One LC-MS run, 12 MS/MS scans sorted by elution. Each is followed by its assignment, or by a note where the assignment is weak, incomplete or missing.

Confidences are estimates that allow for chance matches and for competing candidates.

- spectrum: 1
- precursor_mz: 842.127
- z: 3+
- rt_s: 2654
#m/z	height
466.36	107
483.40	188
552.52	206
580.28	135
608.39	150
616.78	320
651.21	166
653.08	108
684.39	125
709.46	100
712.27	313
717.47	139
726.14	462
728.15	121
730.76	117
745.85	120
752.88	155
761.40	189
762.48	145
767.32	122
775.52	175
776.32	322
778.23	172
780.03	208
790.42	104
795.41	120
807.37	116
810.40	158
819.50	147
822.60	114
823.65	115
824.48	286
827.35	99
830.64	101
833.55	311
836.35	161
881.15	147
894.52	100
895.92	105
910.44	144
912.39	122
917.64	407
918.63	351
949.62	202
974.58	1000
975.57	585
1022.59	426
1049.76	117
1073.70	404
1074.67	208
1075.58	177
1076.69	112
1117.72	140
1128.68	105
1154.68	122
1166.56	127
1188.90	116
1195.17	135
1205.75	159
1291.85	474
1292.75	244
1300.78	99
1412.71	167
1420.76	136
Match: RRPASAITIHESMVGPGYLAQLR via the M+1 peak, probability 85% or RRPASAITIHESMVGPGYLAQ[+0.9840]LR, probability 5%
The 1 Da shift has two readings: isotope or deamidation.
Elemental formula: C110H183N35O31S; Calculated monoisotopic mass: 2522.3540 Da; Bond coverage: 7 of 22; Protein: Sugar ABC transporter ATP-binding protein (H641_03937, U1GG34); Measured neutral mass: 2523.359 Da (M+1 peak); Order not shown by the fragments: R1-S5, A6-H10, S12-M13, P16-G17, Y18-R23
Matched peaks, taking the likeliest candidate:
974.58,y9
975.57,y9+i
1291.85,y12
726.14,b13^2
917.64,y8
1073.70,y10
616.78,b11^2
1292.75,y12+i
1074.67,y10+i
552.52,b10^2
949.62,b9-NH3
775.52,b14^2
881.15,b17^2
1420.76,y13
653.08,y18^3

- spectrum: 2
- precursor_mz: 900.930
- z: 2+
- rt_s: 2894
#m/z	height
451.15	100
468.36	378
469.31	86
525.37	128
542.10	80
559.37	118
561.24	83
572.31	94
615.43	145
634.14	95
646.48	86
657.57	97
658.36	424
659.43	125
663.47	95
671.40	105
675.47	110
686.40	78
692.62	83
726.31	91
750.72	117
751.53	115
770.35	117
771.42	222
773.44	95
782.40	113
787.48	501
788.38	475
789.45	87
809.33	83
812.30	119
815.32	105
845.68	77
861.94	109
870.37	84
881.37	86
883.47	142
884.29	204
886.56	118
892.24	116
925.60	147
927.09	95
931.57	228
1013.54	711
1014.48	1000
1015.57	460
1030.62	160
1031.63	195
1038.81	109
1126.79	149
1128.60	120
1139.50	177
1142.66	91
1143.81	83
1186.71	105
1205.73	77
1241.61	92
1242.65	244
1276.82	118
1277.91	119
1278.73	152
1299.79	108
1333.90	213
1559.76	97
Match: VSQ[+0.9840]MLDIPEEPAGEER, probability 75% or other, probability 25%
Measured neutral mass: 1799.845 Da
Matched peaks:
1014.48,b9
1013.54,y9
787.48,y7
1015.57,b9+i
658.36,y6
771.42,b7-NH3
1126.79,y10
659.43,y6+i
770.35,b7-H2O or y7-NH3
892.24,p-H2O^2
675.47,b6
1241.61,y11
561.24,y5
542.10,b5-H2O

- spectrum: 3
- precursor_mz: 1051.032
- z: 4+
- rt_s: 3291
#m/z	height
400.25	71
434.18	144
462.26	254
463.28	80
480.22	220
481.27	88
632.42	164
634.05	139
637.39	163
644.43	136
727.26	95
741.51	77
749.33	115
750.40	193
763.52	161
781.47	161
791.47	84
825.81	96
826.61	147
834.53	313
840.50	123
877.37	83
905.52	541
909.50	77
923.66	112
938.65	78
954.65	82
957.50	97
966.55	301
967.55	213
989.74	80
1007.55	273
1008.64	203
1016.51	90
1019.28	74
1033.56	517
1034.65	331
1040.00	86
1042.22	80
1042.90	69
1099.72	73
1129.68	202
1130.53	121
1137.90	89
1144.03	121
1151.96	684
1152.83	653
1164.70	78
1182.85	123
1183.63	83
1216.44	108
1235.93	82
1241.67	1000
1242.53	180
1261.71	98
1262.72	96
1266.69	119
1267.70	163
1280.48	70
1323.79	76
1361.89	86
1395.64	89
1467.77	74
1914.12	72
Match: EVGGHPLTYLDSANTSQKPQVVIDAIAEHYGQHNANVAR via the M+1 peak, probability 80% or other, probability 20%
Measured neutral mass: 4200.099 Da (M+1 peak)
Matched peaks:
1151.96,y21^2
966.55,y9
462.26,b5-H2O
480.22,b5
967.55,y9+i
1129.68,y10
763.52,y7-H2O or a8
781.47,y7
634.05,y11^2
644.43,y6
1130.53,y10+i
1266.69,y11
1395.64,y12
481.27,b5+i
791.47,b8
954.65,b9 or y26^3
989.74,y18^2 or b19-H2O^2
463.28,b5-H2O+i
1164.70,b11-H2O
909.50,y8
1467.77,b28^2

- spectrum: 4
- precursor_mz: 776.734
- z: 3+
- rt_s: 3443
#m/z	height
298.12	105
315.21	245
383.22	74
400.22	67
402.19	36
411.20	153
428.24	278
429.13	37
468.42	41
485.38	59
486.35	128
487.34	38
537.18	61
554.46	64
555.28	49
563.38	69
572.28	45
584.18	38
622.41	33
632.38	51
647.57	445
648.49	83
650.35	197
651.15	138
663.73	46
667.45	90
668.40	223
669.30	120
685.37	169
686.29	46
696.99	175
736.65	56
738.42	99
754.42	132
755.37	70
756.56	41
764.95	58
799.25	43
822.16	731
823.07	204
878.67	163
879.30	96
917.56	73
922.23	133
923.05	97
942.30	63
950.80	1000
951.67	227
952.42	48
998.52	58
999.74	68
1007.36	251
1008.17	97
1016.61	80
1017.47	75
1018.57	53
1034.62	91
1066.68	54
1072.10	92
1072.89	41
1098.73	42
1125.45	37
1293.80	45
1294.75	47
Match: ANEIGSISYVPANHELMVNLR via the M+1 peak, probability 98%
Elemental formula: C101H163N29O32S; Calculated monoisotopic mass: 2326.1740 Da; Bond coverage: 10 of 20; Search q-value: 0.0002; Measured neutral mass: 2327.180 Da (M+1 peak); Order not shown by the fragments: A1-E3, S8-Y9, P11-A12, N13-L16, M17-V18, N19-R21
Matched peaks:
950.80,y17^2
822.16,y14^2
647.57,y11^2
428.24,b4
1007.36,y18^2
315.21,b3
668.40,b7-NH3
696.99,y12^2
685.37,b7
878.67,y15^2
411.20,b4-NH3
922.23,y16^2
754.42,b8-H2O
669.30,b7-NH3+i
298.12,b3-NH3
1034.62,b10
667.45,b7-H2O
1016.61,b10-H2O
563.38,y9^2
485.38,b5
632.38,y5
686.29,b7+i
1293.80,y11
572.28,b6
1125.45,y9
429.13,b4+i
402.19,y3

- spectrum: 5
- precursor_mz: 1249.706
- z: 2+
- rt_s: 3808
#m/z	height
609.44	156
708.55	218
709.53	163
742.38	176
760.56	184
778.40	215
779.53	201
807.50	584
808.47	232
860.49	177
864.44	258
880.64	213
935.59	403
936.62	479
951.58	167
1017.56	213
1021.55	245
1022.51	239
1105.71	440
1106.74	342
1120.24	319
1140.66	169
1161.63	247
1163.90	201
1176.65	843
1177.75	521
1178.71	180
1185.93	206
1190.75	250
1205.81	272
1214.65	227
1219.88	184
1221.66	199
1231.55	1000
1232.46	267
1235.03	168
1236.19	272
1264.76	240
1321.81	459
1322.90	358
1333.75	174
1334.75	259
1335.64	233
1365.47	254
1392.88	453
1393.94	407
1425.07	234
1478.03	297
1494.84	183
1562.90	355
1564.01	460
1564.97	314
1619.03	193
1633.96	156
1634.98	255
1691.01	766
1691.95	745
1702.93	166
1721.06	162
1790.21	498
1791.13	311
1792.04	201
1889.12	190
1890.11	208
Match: KMHVIVVGAGLAGSGVAATLGQLGYK via the M+1 peak, probability 99%
Elemental formula: C112H189N31O31S; Calculated monoisotopic mass: 2496.3886 Da; Bond coverage: 12 of 25; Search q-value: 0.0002; Protein: Succinate dehydrogenase (sdhA, A0A9X5LTU8); Measured neutral mass: 2497.397 Da (M+1 peak); Order not shown by the fragments: K1-I5, G10-L11, G15-V16, L20-K26
Matched peaks:
1176.65,b12
1691.01,y19
1691.95,y19+i
807.50,b7
1177.75,y12
1790.21,y20
1321.81,y14
1392.88,y15
1105.71,b11
1393.94,y15+i
935.59,b9
1322.90,y14+i
1562.90,y17
1106.74,b11+i
1791.13,y20+i
1205.81,a13
864.44,b8
1021.55,y10
1264.76,y13
808.47,b7+i
708.55,b6
778.40,y7
1619.03,b18
1889.12,y21
760.56,y7-H2O
1178.71,y12+i
860.49,b19^2
1702.93,b19-NH3
1633.96,y18
609.44,b5

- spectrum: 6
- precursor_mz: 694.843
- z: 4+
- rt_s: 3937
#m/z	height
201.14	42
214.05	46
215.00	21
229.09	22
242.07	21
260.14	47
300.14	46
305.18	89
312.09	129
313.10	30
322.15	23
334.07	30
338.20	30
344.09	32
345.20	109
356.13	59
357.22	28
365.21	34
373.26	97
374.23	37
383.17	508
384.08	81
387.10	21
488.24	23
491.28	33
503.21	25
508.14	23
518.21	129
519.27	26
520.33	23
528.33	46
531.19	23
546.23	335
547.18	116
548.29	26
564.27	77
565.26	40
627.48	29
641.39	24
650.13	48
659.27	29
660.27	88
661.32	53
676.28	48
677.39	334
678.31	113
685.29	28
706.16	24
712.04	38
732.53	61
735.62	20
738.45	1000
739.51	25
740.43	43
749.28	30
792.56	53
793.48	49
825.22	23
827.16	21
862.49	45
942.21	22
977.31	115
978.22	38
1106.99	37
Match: EAEAYPGPSLIIAYSHC[+57.0215]IAHGYDLK via the M+1 peak, probability 90%
Elemental formula: C126H187N31O38S; Calculated monoisotopic mass: 2774.3374 Da; Bond coverage: 4 of 24; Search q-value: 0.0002; Measured neutral mass: 2775.343 Da (M+1 peak); Order not shown by the fragments: E1-A2, E3-Y5, P6-Y14, S15-D23, L24-K25
Matched peaks:
738.45,b14^2
383.17,b4-H2O
546.23,b5-H2O
312.09,b3-H2O
547.18,b5-H2O+i
373.26,a4
384.08,b4-H2O+i
564.27,b5
260.14,y2
201.14,b2

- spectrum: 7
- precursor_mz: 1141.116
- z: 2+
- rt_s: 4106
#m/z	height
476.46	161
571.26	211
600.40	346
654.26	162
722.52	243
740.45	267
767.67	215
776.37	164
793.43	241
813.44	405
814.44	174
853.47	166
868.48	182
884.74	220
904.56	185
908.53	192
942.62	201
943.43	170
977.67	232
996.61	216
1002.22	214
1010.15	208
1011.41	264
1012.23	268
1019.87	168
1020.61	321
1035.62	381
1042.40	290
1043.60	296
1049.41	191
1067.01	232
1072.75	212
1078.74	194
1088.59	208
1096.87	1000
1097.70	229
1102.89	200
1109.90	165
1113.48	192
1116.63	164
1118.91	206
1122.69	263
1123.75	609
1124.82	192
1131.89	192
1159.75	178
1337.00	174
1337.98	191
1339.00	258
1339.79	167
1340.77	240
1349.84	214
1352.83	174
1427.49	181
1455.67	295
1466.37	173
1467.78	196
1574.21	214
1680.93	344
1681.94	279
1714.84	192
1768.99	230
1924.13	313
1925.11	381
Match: NRTNTILQTC[+57.0215]FFAISGVLPK via the M+1 peak, probability 60% or N[+0.9840]RTNTILQTC[+57.0215]FFAISGVLPK, probability 10% or NRTN[+0.9840]TILQTC[+57.0215]FFAISGVLPK, probability 5% or other, probability 25%
The 1 Da shift has two readings: isotope or deamidation.
Measured neutral mass: 2280.217 Da (M+1 peak)
Matched peaks, taking the likeliest candidate:
813.44,b7
1925.11,b17+i
600.40,y6
1680.93,b14
1924.13,b17
1042.40,b9
1681.94,b14+i
1349.84,b11
1467.78,y13
1078.74,y10
1131.89,p-H2O^2
814.44,b7+i

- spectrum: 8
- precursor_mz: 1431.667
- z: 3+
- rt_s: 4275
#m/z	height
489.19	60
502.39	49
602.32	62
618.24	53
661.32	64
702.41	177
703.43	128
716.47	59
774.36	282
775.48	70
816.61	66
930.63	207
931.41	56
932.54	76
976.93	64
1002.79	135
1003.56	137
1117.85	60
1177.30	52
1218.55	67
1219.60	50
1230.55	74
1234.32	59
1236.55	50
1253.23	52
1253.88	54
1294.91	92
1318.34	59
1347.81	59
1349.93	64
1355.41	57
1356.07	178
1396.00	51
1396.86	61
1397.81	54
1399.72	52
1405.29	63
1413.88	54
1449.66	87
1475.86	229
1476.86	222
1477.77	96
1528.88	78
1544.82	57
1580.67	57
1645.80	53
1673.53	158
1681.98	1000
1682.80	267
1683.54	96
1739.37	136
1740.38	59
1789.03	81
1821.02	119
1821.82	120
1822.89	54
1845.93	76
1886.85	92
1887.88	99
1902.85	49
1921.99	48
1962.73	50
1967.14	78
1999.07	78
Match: LDPYLNVDPGTMN[+0.9840]PFQHGEVFVTEDGAETDLDIGHYER via the M+1 peak, probability 70% or LDPYLNVDPGTMNPFQ[+0.9840]HGEVFVTEDGAETDLDIGHYER via the M+1 peak, probability 20%
Protein: CTP synthase (pyrG, U1GHT5); Measured neutral mass: 4291.979 Da (M+1 peak)
Matched peaks, taking the likeliest candidate:
1681.98,y30^2
774.36,y6
1475.86,y13
1476.86,y13+i
930.63,b8
1739.37,y31^2
1002.79,y8
1821.82,y16+i
1821.02,y16
1789.03,y32^2
1528.88,b14
1845.93,y33^2
775.48,y6+i
661.32,y5
1347.81,y11
716.47,b6
1413.88,b13-H2O
1645.80,b30^2

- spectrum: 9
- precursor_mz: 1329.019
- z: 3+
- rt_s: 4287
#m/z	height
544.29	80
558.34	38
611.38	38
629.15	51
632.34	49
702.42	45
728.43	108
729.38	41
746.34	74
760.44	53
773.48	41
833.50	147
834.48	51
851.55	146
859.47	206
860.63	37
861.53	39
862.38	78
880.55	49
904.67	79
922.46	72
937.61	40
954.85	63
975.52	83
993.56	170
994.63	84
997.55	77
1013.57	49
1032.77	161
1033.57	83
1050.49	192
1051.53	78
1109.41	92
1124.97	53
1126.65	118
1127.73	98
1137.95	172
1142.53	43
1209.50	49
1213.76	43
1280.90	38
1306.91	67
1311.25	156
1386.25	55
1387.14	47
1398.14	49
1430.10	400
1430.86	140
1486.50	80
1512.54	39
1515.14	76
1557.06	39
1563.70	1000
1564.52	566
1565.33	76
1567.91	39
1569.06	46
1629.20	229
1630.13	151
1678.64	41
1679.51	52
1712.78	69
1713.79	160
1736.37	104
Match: ADIDVDVMPGISPLTSVPEYAGVTLHGHDVQLIGPTAAK via the M+1 peak, probability 85% or other, probability 15%
Elemental formula: C177H283N45O57S; Calculated monoisotopic mass: 3983.0350 Da; Bond coverage: 14 of 38; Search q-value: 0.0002; Measured neutral mass: 3984.035 Da (M+1 peak); Order not shown by the fragments: A1-V5, P13-V17, P18-Y20, A21-T24, L25-H26, G27-D29, V30-I33, G34-K39
Matched peaks:
1563.70,y31^2
1430.10,y28^2
1629.20,y32^2
859.47,b8
1050.49,b20^2
1137.95,y22^2
1126.65,b11
728.43,b7
1736.37,y34^2
1127.73,b11+i
1486.50,y29^2
544.29,y6
997.55,y10
1515.14,y30^2
1306.91,y13
1386.25,y27^2
1013.57,b10
880.55,y9-H2O
1213.76,b12
1678.64,y33^2
729.38,b7+i
1557.06,y15
611.38,b6-H2O
860.63,b8+i

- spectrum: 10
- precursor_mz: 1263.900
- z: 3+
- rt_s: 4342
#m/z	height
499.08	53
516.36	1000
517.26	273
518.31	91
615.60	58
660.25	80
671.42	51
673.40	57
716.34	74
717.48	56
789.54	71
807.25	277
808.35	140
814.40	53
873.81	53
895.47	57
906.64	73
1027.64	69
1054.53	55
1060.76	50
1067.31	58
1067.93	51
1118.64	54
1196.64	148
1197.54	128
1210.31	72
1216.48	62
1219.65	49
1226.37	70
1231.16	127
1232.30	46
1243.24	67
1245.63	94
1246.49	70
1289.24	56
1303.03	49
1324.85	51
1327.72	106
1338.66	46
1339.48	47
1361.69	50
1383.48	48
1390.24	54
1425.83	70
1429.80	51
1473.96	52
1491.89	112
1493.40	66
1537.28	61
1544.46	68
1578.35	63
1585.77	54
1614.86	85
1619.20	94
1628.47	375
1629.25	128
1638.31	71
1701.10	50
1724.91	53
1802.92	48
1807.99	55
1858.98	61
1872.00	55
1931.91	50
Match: LGC[+57.0215]TVEFPYEQTC[+57.0215]C[+57.0215]GQITTNTGYFDETVPMIR via the M+2 peak, probability 75% or LGC[+57.0215]TVEFPYEQTC[+57.0215]C[+57.0215]GQITTN[+0.9840]TGYFDETVPMIR via the M+1 peak, probability 10% or other, probability 15%
The 1 Da shift has two readings: isotope or deamidation.
Measured neutral mass: 3788.678 Da (M+2 peak)
Matched peaks, taking the likeliest candidate:
516.36,y4
807.25,b7
517.26,y4+i
1196.64,b10
808.35,b7+i
1197.54,b10+i
1231.16,b21^2
1327.72,y11
660.25,b6
716.34,y6
789.54,b7-H2O
1425.83,b12
1578.35,b27-H2O^2
615.60,y5
1585.77,b13
1802.92,b15

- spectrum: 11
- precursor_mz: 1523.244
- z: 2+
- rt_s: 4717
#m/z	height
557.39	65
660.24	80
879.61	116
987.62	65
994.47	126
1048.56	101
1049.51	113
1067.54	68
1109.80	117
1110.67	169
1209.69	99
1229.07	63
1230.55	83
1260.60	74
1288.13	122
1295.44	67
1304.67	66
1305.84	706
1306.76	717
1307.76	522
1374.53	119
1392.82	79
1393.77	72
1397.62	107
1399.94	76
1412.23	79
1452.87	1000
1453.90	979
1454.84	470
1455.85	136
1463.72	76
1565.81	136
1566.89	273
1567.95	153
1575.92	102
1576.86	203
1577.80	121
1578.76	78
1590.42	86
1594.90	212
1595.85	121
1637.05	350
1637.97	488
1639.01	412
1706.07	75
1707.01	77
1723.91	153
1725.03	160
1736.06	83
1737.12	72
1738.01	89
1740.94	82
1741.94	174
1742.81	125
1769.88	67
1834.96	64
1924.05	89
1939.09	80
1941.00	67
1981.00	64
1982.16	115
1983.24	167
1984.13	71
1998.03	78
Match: ATLGN[+0.9840]MSPEYGSTVAIFPVDDVTLDYLR, probability 80% or other, probability 20%
Measured neutral mass: 3044.473 Da
Matched peaks:
1452.87,y12
1453.90,y12+i
1306.76,y11+i
1305.84,y11
1637.05,y14
1576.86,b16-NH3
1725.03,b17-NH3+i
1723.91,b17-NH3
1565.81,y13
994.47,y8
1577.80,b16-NH3+i
1109.80,y9
879.61,y7
1575.92,b16-H2O
1048.56,b10-NH3
1209.69,b12
1924.05,y17
1736.06,y15
1740.94,b17
1392.82,b14-NH3
1463.72,b15-NH3
1737.12,y15+i
1393.77,b14-NH3+i
1981.00,y18

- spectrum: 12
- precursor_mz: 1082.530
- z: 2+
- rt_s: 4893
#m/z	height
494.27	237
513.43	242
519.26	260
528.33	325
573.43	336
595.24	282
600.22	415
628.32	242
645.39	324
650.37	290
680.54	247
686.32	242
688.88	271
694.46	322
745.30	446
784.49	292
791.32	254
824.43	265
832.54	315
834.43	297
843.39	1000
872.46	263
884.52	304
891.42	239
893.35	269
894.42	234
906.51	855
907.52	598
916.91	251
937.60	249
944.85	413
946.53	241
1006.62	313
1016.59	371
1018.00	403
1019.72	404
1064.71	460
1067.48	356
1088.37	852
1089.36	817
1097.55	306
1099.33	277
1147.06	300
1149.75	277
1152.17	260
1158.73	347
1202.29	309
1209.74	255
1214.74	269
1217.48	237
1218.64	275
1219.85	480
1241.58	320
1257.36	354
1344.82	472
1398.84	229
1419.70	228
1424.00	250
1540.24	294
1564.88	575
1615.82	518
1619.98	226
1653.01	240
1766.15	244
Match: AAHTAFGLDAEGEAVVYAGTGR via the M+1 peak, probability 45% or M[+15.9949]TATASHTEQLADFRAELR, probability 15% or other, probability 40%
Different peptides fit this precursor.
Measured neutral mass: 2163.045 Da (M+1 peak)
Matched peaks, taking the likeliest candidate:
1564.88,y16
884.52,b9
688.88,y14-H2O^2
893.35,y9
937.60,b10-H2O
628.32,a7

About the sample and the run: In terms of species, the sample is from Cutibacterium granulosum DSM 20700. The protease here was trypsin. Tandem mass spectra were obtained on Orbitrap Fusion Lumos by means of CID fragmentation. Low-resolution MS/MS; allow 0.5 m/z on fragment masses.